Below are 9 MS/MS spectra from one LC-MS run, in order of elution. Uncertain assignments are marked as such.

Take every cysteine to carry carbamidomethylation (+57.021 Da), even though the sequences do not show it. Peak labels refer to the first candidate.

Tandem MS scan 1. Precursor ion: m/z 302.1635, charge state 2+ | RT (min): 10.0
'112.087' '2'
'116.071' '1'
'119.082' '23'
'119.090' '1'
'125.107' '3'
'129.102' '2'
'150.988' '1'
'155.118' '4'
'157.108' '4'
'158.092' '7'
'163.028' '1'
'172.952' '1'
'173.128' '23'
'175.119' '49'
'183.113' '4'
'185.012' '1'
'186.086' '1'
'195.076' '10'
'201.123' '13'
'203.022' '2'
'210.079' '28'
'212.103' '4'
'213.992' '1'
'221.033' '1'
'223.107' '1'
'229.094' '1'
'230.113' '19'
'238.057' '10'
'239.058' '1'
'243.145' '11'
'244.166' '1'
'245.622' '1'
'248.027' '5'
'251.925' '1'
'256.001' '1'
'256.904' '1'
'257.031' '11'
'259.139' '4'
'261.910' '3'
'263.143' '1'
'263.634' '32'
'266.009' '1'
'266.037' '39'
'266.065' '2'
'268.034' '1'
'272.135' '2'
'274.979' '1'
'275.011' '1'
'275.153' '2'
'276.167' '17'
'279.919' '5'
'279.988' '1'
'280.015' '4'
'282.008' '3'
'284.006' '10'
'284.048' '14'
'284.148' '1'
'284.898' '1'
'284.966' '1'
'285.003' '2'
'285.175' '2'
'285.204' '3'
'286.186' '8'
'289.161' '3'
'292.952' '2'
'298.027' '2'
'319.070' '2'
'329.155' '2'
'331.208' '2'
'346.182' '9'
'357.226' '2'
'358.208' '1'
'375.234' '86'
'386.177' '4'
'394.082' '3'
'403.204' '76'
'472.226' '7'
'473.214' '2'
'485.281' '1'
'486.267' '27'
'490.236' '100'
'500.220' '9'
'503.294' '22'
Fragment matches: 175.119 = y1 | 289.161 = y3 | 346.182 = y4 | 403.204 = y5 | 490.236 = y6 | 245.622 = y6 2+ | 201.123 = b2 | 157.108 = y1-H2O | 158.092 = y1-NH3 | 272.135 = y3-NH3 | 329.155 = y4-NH3 | 386.177 = y5-NH3 | 472.226 = y6-H2O | 473.214 = y6-NH3 | 183.113 = b2-H2O | 173.128 = a2 | 229.094 = int GGGG | 112.087 = Imm-R-NH3
Candidate sequences:
1. LSGGGGR (0.98)

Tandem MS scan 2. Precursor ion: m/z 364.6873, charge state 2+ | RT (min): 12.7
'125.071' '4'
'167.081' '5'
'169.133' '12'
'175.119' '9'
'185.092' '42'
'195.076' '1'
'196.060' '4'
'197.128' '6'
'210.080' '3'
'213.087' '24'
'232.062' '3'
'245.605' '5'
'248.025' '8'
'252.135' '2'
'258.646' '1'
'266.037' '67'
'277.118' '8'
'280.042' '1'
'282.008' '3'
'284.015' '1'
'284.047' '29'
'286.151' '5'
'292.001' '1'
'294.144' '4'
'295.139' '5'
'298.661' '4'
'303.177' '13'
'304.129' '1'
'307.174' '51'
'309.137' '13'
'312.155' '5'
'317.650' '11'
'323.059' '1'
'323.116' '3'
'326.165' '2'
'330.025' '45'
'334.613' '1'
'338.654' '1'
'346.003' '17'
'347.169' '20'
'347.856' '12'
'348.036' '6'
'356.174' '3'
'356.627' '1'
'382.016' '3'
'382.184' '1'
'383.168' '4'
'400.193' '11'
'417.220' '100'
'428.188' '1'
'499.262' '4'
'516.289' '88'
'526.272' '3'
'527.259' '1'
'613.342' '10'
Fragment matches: 175.119 = y1 | 303.177 = y2 | 417.220 = y3 | 516.289 = y4 | 258.646 = y4 2+ | 613.342 = y5 | 307.174 = y5 2+ | 213.087 = b2 | 312.155 = b3 | 286.151 = y2-NH3 | 400.193 = y3-NH3 | 499.262 = y4-NH3 | 298.661 = y5-NH3 2+ | 195.076 = b2-H2O | 294.144 = b3-H2O | 185.092 = a2 | 356.174 = prec-NH3 2+ | 169.133 = int PV-CO | 197.128 = int PV
Candidate sequences:
1. DPVNQR (0.98)

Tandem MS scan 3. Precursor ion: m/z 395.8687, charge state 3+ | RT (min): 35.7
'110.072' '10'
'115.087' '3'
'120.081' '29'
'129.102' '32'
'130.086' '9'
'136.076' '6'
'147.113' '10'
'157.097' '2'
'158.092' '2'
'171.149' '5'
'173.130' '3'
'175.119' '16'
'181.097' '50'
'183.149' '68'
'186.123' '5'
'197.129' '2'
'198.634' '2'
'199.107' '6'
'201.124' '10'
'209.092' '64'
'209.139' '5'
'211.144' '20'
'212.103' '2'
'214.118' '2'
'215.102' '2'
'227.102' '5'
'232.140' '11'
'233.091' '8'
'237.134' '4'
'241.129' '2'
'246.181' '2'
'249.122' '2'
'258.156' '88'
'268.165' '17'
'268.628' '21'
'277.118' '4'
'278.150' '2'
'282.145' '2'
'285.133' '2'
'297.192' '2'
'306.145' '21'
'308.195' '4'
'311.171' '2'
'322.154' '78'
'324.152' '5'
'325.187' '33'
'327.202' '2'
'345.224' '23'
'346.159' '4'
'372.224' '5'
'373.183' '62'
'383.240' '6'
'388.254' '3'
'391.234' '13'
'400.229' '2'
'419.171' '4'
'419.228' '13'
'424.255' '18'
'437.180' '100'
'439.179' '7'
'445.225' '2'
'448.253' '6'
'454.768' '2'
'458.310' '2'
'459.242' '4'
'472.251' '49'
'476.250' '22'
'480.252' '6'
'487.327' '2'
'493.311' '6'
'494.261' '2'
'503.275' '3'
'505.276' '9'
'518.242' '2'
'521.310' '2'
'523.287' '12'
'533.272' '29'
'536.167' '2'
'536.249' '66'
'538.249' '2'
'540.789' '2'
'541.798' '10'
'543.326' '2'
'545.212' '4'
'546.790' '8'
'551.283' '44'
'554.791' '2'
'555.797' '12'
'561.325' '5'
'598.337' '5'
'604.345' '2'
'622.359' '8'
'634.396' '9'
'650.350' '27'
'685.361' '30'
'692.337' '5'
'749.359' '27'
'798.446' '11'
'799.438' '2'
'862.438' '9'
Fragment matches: 175.119 = y1 | 322.154 = y2 | 437.180 = y3 | 536.249 = y4 | 268.628 = y4 2+ | 692.337 = y6 | 749.359 = y7 | 862.438 = y8 | 480.252 = y9 2+ | 227.102 = b2 | 324.152 = b3 | 494.261 = b5 | 551.283 = b6 | 650.350 = b7 | 158.092 = y1-NH3 | 258.156 = y2-CH4SO | 373.183 = y3-CH4SO | 419.171 = y3-H2O | 472.251 = y4-CH4SO | 518.242 = y4-H2O | 685.361 = y7-CH4SO | 798.446 = y8-CH4SO | 448.253 = y9-CH4SO 2+ | 209.092 = b2-H2O | 306.145 = b3-H2O | 419.228 = b4-H2O | 476.250 = b5-H2O | 533.272 = b6-H2O | 199.107 = a2 | 523.287 = a6 | 622.359 = a7 | 129.102 = int GV-CO | 157.097 = int GV | 183.149 = int PL-CO | 211.144 = int PL | 214.118 = int GGV | 215.102 = int VD | 268.165 = int PLG | 308.195 = int PPL | 325.187 = int PLGG | 327.202 = int LGGV | 424.255 = int PLGGV | 521.310 = int PPLGGV
Candidate sequences:
1. EPPLGGVVDM[Oxidation]R (0.99)

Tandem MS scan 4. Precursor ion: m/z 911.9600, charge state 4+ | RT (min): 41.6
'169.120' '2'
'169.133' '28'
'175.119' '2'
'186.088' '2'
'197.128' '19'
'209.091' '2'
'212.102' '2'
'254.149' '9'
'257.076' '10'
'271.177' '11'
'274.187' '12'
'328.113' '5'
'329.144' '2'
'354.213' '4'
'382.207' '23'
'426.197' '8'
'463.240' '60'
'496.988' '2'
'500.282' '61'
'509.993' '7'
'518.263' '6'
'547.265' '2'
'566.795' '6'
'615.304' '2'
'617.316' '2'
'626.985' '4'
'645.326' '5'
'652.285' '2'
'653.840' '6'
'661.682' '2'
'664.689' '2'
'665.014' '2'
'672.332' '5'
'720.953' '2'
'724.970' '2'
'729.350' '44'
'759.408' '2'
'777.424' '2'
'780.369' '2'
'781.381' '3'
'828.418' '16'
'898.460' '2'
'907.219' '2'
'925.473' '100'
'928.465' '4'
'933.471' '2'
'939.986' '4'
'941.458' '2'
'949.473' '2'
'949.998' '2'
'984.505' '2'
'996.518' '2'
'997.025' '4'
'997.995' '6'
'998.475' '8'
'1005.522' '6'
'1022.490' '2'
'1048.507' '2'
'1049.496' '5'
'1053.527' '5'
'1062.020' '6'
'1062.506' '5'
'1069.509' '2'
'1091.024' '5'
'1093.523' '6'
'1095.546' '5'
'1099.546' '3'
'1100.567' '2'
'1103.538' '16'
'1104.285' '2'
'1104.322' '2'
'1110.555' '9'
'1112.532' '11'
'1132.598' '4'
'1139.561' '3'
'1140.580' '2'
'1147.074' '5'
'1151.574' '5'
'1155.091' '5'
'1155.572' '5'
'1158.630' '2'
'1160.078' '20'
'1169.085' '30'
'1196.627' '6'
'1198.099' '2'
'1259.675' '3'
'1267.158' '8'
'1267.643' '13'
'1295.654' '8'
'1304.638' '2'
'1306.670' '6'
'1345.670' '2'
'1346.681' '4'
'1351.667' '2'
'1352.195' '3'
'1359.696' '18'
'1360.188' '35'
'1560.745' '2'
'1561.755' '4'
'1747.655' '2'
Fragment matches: 175.119 = y1 | 274.187 = y2 | 500.282 = y4 | 615.304 = y5 | 672.332 = y6 | 729.350 = y7 | 828.418 = y8 | 925.473 = y9 | 463.240 = y9 2+ | 1053.527 = y10 | 1110.555 = y11 | 1306.670 = y13 | 653.840 = y13 2+ | 949.998 = y19 2+ | 329.144 = b4 | 426.197 = b5 | 781.381 = b9 | 1561.755 = b17 | 1267.643 = b27 2+ | 1360.188 = b29 2+ | 518.263 = y10-H2O 2+ | 1093.523 = y11-NH3 | 547.265 = y11-NH3 2+ | 645.326 = y13-NH3 2+ | 984.505 = y20-H2O 2+ | 1351.667 = b29-NH3 2+ | 907.219 = prec-H2O 4+ | 169.133 = int PV-CO | 186.088 = int NA | 197.128 = int PV | 212.102 = int PN | 254.149 = int PVG | 382.207 = int PVGQ
Candidate sequences:
1. EGAAPGAARPTAPNAQTPSHLGATLPVGQPVGGDPEVR with an M+1 precursor (0.75)
2. EGAAPGAARPTAPN[Deamidated]AQTPSHLGATLPVGQPVGGDPEVR (0.10)
3. EGAAPGAARPTAPNAQ[Deamidated]TPSHLGATLPVGQPVGGDPEVR (0.05)

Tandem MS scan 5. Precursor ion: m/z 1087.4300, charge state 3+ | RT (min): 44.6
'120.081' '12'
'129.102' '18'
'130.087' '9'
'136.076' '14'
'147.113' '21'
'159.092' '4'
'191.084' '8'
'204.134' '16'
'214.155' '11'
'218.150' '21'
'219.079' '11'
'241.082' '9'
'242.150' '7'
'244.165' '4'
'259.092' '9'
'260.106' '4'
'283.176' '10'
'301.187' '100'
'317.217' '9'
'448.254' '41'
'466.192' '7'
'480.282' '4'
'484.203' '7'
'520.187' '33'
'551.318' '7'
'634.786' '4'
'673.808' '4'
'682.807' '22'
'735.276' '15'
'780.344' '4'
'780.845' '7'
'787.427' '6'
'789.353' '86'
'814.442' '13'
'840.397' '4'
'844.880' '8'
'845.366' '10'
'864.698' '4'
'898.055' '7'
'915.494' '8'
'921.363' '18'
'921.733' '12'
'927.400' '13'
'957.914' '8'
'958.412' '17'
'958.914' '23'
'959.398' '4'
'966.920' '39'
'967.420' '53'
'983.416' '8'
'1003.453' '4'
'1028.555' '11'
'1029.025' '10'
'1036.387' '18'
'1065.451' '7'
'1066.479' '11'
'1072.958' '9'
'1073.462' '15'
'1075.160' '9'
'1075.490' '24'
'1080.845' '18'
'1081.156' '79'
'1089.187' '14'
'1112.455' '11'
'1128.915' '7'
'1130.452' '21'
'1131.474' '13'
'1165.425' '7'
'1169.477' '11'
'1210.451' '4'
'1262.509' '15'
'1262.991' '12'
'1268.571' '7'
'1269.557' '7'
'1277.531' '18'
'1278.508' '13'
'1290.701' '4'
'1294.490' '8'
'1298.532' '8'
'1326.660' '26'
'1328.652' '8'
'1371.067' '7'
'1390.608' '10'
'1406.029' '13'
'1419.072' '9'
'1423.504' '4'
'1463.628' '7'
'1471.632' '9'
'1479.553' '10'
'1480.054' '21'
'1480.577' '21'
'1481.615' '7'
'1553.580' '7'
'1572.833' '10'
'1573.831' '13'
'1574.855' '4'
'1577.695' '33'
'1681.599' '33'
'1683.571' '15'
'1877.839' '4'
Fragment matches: 147.113 = y1 | 204.134 = y2 | 301.187 = y3 | 448.254 = y4 | 840.397 = y7 | 1003.453 = y8 | 1268.571 = y10 | 634.786 = y10 2+ | 1577.695 = y13 | 789.353 = y13 2+ | 1169.477 = y19 2+ | 1262.509 = y20 2+ | 260.106 = b3 | 1480.577 = b25 2+ | 129.102 = y1-H2O | 130.087 = y1-NH3 | 283.176 = y3-H2O | 1463.628 = y12-NH3 | 780.344 = y13-H2O 2+ | 780.845 = y13-NH3 2+ | 844.880 = y14-H2O 2+ | 845.366 = y14-NH3 2+ | 1419.072 = y24-NH3 2+ | 120.081 = Imm-F | 136.076 = Imm-Y | 159.092 = Imm-W
Candidate sequences:
1. MAGFDGSAWDEEEEEPPDHQYYNDFPGK (0.90)

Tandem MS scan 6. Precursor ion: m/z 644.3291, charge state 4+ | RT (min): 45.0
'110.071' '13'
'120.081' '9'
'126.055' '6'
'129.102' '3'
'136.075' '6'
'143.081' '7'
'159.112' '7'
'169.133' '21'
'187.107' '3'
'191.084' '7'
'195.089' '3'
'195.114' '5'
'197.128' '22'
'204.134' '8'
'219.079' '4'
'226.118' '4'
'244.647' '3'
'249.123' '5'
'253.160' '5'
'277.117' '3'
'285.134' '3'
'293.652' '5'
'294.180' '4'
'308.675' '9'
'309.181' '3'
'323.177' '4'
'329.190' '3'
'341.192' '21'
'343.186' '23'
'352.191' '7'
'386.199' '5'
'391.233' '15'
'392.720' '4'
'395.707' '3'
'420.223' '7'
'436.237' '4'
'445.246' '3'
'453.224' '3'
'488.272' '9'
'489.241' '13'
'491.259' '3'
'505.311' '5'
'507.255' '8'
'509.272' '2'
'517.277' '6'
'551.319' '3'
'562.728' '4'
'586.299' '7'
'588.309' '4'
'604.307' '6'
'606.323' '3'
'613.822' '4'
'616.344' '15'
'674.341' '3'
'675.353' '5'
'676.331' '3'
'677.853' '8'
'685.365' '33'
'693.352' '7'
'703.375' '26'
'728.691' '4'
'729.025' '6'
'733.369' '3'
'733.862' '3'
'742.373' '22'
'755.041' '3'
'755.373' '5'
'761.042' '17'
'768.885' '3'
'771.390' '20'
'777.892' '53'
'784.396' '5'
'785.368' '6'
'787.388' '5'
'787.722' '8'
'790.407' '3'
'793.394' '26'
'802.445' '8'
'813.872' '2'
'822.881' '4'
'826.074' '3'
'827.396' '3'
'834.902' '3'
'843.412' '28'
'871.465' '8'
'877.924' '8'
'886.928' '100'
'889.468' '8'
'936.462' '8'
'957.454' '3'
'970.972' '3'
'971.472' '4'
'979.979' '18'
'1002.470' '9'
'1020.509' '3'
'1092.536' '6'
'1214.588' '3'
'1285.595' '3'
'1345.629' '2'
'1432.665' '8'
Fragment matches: 204.134 = y2 | 341.192 = y3 | 674.341 = y5 | 771.390 = y6 | 386.199 = y6 2+ | 957.454 = y8 | 613.822 = y10 2+ | 677.853 = y11 2+ | 742.373 = y12 2+ | 777.892 = y13 2+ | 843.412 = y14 2+ | 886.928 = y15 2+ | 936.462 = y16 2+ | 979.979 = y17 2+ | 1092.536 = y19 2+ | 728.691 = y19 3+ | 761.042 = y20 3+ | 793.394 = y21 3+ | 197.128 = b2 | 294.180 = b3 | 391.233 = b4 | 616.344 = b6 | 703.375 = b7 | 802.445 = b8 | 889.468 = b9 | 1020.509 = b10 | 1214.588 = b22 2+ | 129.102 = y1-H2O | 187.107 = y2-NH3 | 733.369 = y12-H2O 2+ | 733.862 = y12-NH3 2+ | 768.885 = y13-H2O 2+ | 834.902 = y14-NH3 2+ | 877.924 = y15-H2O 2+ | 970.972 = y17-H2O 2+ | 971.472 = y17-NH3 2+ | 685.365 = b7-H2O | 871.465 = b9-H2O | 169.133 = a2 | 191.084 = int SM-CO | 195.089 = int HG | 195.114 = int PP | 219.079 = int SM | 226.118 = int PQ | 285.134 = int FH | 420.223 = int PPPQ | 507.255 = int PPPQS | 509.272 = int PPQSV | 517.277 = int PPPPQ | 604.307 = int PPPPQS | 606.323 = int PPPQSV | 110.071 = Imm-H | 120.081 = Imm-F | 729.025 = y19 3+ isotope
Candidate sequences:
1. VPPPPQSVSMAEQLRGEPWFHGK (0.50)
2. PVPPPQSVSMAEQLRGEPWFHGK (0.50)
The order of two neighbouring residues is in doubt.

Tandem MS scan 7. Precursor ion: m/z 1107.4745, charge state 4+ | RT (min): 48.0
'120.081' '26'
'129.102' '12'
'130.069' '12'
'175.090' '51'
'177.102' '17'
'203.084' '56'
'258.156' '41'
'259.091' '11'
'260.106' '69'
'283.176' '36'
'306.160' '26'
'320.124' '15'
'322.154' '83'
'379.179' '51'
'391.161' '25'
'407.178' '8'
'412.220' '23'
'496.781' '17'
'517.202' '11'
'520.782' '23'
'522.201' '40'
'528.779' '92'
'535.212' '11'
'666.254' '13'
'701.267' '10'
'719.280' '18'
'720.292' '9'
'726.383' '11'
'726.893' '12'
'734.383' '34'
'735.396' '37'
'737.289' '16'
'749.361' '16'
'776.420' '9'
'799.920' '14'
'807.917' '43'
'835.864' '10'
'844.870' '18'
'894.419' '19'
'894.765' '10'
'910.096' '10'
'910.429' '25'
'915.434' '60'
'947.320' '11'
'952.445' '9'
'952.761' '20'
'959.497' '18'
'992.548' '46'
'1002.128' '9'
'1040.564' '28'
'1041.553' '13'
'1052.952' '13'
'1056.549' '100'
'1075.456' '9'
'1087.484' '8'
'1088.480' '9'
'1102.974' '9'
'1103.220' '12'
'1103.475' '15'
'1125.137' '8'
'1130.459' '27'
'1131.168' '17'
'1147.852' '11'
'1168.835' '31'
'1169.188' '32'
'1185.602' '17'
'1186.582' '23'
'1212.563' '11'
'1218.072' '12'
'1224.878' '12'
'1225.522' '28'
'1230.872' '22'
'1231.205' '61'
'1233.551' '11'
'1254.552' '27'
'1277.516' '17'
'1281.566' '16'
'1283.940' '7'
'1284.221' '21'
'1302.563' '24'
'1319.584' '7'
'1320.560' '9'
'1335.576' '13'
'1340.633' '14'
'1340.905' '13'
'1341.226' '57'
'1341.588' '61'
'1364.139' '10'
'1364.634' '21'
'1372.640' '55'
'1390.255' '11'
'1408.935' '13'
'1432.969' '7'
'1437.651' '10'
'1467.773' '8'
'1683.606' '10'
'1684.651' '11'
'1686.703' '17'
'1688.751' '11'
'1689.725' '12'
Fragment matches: 322.154 = y2 | 749.361 = y7 | 959.497 = y9 | 1056.549 = y10 | 528.779 = y10 2+ | 1185.602 = y11 | 1467.773 = y14 | 734.383 = y14 2+ | 807.917 = y15 2+ | 1218.072 = y21 2+ | 1372.640 = y24 2+ | 915.434 = y24 3+ | 1087.484 = y28 3+ | 1168.835 = y30 3+ | 1230.872 = y31 3+ | 1254.552 = y32 3+ | 1302.563 = y34 3+ | 1340.905 = y35 3+ | 1408.935 = y37 3+ | 203.084 = b2 | 260.106 = b3 | 407.178 = b4 | 522.201 = b5 | 666.254 = b7 | 737.289 = b8 | 1683.606 = b15 | 258.156 = y2-CH4SO | 992.548 = y10-CH4SO | 496.781 = y10-CH4SO 2+ | 1340.633 = y24-CH4SO 2+ | 1364.139 = y24-NH3 2+ | 719.280 = b8-H2O | 175.090 = a2 | 379.179 = a4 | 1102.974 = prec-H2O 4+ | 1103.220 = prec-NH3 4+ | 259.091 = int EE | 283.176 = int PGK | 320.124 = int GFD | 391.161 = int AGFD | 412.220 = int PGKE | 120.081 = Imm-F | 1103.475 = prec-NH3 4+ isotope | 1231.205 = y31 3+ isotope | 1364.634 = y24-NH3 2+ isotope
Candidate sequences:
1. MAGFDGSAWDEEEEEPPDHQYYNDFPGKEPPLGGVVDM[Oxidation]R (0.90)

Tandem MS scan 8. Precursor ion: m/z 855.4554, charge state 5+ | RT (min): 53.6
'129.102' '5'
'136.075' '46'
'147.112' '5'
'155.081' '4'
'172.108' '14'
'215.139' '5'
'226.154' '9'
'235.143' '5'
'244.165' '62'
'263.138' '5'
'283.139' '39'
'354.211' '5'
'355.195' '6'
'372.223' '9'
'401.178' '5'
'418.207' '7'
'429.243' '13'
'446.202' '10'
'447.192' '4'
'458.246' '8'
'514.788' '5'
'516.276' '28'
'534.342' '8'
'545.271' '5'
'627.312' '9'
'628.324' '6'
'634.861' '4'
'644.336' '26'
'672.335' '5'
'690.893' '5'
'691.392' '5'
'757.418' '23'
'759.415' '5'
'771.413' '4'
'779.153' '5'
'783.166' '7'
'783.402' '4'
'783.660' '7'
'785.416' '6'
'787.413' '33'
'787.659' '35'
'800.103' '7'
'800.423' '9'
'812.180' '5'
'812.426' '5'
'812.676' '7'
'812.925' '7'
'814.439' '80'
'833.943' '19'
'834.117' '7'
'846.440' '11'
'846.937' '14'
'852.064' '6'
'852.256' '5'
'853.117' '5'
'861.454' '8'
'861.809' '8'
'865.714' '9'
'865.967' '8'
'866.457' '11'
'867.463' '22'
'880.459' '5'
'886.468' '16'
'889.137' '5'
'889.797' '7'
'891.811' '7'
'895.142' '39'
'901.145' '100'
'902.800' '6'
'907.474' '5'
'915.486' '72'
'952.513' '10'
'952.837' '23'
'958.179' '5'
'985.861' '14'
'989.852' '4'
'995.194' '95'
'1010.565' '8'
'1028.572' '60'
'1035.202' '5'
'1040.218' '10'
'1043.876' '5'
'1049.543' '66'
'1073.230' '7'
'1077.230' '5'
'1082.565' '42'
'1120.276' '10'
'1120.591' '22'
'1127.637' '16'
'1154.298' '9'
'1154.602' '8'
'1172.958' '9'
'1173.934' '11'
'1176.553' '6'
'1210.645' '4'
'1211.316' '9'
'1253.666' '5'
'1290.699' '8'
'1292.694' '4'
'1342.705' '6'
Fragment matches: 147.112 = y1 | 244.165 = y2 | 372.223 = y3 | 429.243 = y4 | 516.276 = y5 | 644.336 = y6 | 757.418 = y7 | 814.439 = y8 | 915.486 = y9 | 458.246 = y9 2+ | 1028.572 = y10 | 514.788 = y10 2+ | 1127.637 = y11 | 1290.699 = y12 | 690.893 = b12 2+ | 833.943 = b15 2+ | 907.474 = b16 2+ | 800.103 = b21 3+ | 867.463 = b23 3+ | 901.145 = b24 3+ | 952.513 = b26 3+ | 995.194 = b27 3+ | 1049.543 = b28 3+ | 1082.565 = b29 3+ | 1172.958 = b32 3+ | 1210.645 = b33 3+ | 129.102 = y1-H2O | 226.154 = y2-H2O | 354.211 = y3-H2O | 355.195 = y3-NH3 | 627.312 = y6-NH3 | 1010.565 = y10-H2O | 1342.705 = b24-NH3 2+ | 155.081 = int PG | 215.139 = int LT | 235.143 = int YV-CO | 263.138 = int YV | 283.139 = int PGQ | 401.178 = int QSGQ | 446.202 = int PGQY | 545.271 = int PGQYV | 136.075 = Imm-Y | 691.392 = b12 2+ isotope
Candidate sequences:
1. LSRREAEALLQLNGDFLVRESTTTPGQYVLTGLQSGQPK (0.99)

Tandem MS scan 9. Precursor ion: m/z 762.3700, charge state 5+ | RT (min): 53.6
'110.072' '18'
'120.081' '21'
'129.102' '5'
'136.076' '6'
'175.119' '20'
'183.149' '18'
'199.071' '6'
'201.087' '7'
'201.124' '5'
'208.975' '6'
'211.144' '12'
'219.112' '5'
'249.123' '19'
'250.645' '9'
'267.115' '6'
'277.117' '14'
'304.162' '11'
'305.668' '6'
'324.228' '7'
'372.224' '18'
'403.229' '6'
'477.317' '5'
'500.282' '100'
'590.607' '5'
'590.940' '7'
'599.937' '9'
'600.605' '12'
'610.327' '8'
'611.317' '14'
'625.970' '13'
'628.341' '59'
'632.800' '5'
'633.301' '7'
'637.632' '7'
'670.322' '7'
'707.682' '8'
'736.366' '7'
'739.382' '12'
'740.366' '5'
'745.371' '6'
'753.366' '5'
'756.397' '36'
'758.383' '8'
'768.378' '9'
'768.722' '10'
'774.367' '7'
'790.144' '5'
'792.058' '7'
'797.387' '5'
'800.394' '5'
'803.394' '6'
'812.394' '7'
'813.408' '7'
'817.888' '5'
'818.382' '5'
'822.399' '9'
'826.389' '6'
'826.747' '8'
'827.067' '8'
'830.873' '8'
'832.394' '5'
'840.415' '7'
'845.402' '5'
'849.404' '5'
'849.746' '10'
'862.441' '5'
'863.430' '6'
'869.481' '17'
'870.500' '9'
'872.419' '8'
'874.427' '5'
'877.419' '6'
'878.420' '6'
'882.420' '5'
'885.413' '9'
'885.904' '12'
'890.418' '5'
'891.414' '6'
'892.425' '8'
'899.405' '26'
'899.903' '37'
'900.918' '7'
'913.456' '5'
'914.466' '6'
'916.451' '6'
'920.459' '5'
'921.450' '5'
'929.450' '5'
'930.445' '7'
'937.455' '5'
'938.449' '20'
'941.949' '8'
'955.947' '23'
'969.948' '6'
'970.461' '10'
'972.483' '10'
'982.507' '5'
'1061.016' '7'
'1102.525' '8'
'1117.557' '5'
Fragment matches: 175.119 = y1 | 304.162 = y2 | 403.229 = y3 | 500.282 = y4 | 250.645 = y4 2+ | 628.341 = y5 | 756.397 = y6 | 869.481 = y7 | 277.117 = b2 | 800.394 = b7 | 830.873 = b14 2+ | 899.405 = b15 2+ | 599.937 = b15 3+ | 955.947 = b16 2+ | 637.632 = b16 3+ | 1061.016 = b18 2+ | 707.682 = b18 3+ | 1117.557 = b19 2+ | 745.371 = b19 3+ | 610.327 = y5-H2O | 611.317 = y5-NH3 | 305.668 = y5-H2O 2+ | 982.507 = b9-H2O | 249.123 = a2 | 183.149 = int LP-CO | 201.124 = int IS | 211.144 = int LP | 324.228 = int LPI | 110.072 = Imm-H | 120.081 = Imm-F | 136.076 = Imm-Y | 899.903 = b15 2+ isotope
Candidate sequences:
1. FESVSHLISYHMDNHLPIISAGSELCLQQPVER with an M+1 precursor (0.90)

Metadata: The sample analysed here came from Homo sapiens. Proteins were digested with trypsin. Peptides were fragmented with HCD.